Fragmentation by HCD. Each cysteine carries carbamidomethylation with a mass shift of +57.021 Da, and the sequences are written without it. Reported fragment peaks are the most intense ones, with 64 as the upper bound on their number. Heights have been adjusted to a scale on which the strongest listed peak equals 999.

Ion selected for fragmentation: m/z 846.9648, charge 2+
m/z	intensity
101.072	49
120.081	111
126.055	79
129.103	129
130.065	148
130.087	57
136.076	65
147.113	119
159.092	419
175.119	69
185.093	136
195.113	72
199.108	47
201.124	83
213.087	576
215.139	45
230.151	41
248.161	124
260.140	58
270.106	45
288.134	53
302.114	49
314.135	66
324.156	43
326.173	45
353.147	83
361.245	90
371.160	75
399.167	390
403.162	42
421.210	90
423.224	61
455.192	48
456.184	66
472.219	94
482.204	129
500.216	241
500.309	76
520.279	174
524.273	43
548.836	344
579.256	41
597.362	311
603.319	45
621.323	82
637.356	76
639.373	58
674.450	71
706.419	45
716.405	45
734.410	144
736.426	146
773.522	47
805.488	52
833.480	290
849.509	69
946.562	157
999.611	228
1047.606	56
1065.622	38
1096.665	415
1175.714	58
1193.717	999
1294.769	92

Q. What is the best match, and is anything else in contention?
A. PDWTPPPEVTLVLTK
Chance of being right: 99%

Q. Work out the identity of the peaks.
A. 147.113: y1 +K; 248.161: y2 +T; 361.245: y3 +L; 674.450: y6 +TLV; 773.522: y7 +V; 999.611: y9 +PE; 500.309: y9++; 1096.665: y10 +P; 548.836: y10++; 1193.717: y11 +P; 597.362: y11++; 1294.769: y12 +T; 213.087: b2 +PD; 399.167: b3 +W; 500.216: b4 +T; 129.103: y1-H2O; 130.087: y1-NH3; 230.151: y2-H2O; 1175.714: y11-H2O; 639.373: y12-NH3++; 482.204: b4-H2O; 579.256: b5-H2O; 185.093: a2; 472.219: a4; 195.113: PP internal; 199.108: TP internal; 201.124: VT internal; 215.139: TL internal; 260.140: WT-CO internal; 288.134: WT internal; 302.114: DW internal; 324.156: PPE internal; 326.173: PEV internal; 403.162: DWT internal; 421.210: PPPE internal; 423.224: PPEV internal; 520.279: PPPEV internal; 524.273: PPEVT internal; 621.323: PPPEVT internal; 637.356: PPEVTL internal; 159.092: imm(W)

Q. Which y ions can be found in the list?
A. y1, y2, y3, y6, y7, y9, y10, y11 and y12.

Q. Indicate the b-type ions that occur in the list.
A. b2, b3 and b4.

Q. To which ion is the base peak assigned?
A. The annotation at m/z 1193.717 is y11, which stands for the last 11 residues (PPPEVTLVLTK), charge 1+.

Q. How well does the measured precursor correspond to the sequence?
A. The m/z calculates to 846.9640, so the error is +1.0 ppm.